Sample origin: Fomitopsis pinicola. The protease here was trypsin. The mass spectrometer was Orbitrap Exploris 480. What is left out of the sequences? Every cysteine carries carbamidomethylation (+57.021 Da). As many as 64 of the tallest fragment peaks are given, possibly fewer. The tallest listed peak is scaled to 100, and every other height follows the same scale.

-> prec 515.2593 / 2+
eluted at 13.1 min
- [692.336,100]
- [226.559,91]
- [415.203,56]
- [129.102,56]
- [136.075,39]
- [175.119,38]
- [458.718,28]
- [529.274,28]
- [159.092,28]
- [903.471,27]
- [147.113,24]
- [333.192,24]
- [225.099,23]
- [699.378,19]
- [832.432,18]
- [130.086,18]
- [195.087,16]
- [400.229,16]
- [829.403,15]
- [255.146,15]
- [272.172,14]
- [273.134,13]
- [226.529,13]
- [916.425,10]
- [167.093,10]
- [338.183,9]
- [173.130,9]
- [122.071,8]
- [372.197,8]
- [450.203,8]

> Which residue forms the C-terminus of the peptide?
Arginine [R].

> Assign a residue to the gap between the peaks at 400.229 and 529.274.
Taking the difference yields 129.045, in agreement with glutamate (E), residue mass 129.043.

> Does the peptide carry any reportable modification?
The answer is no.

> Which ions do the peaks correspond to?
175.119  y1 +R
272.172  y2 +P
400.229  y3 +Q
529.274  y4 +E
692.336  y5 +Y
829.403  y6 +H
415.203  y6^2
916.425  y7 +S
458.718  y7^2
338.183  b3 +ISH
255.146  y2-17
450.203  y7-17^2
173.130  a2
225.099  int. SH
136.075  Imm-Y

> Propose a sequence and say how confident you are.
ISHYEQPR (high)